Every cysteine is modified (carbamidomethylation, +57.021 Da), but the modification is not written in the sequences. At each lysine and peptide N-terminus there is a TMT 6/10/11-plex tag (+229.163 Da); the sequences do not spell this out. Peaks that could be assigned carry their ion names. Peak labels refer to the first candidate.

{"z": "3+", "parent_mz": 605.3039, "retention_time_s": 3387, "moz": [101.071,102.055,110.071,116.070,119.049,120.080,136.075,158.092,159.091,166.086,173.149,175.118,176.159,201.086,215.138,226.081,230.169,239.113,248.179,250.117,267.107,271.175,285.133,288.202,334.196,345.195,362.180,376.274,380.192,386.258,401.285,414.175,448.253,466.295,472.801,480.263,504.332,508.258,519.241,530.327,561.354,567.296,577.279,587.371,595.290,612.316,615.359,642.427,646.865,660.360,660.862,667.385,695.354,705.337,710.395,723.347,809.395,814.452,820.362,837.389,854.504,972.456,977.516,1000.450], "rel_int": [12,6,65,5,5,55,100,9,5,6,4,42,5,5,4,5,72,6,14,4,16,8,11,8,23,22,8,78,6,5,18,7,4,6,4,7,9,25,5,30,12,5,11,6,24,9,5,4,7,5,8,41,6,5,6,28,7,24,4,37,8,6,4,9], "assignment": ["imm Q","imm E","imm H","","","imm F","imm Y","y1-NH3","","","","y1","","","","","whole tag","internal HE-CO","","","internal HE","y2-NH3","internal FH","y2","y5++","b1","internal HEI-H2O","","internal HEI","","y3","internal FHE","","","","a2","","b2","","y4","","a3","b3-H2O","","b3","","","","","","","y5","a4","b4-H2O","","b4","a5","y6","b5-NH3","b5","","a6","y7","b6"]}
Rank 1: DYSQNYFHEILR [almost certain]
PTMs: only the fixed ones
Formula: C80[13C]4H121N20[15N]O24
Calculated mass: 1812.8998 Da
Error: -5.5 ppm
Backbone bonds with an ion: 11 of 11
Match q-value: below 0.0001
From protein: Interferon-induced very large GTPase 1 (Gvin1, Q80SU7)
Organism: Mus musculus
Residues whose order the peaks leave open: none

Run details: Species of origin: Mus musculus. Enzyme used for proteolysis: trypsin. Setup: Q Exactive Plus, HCD.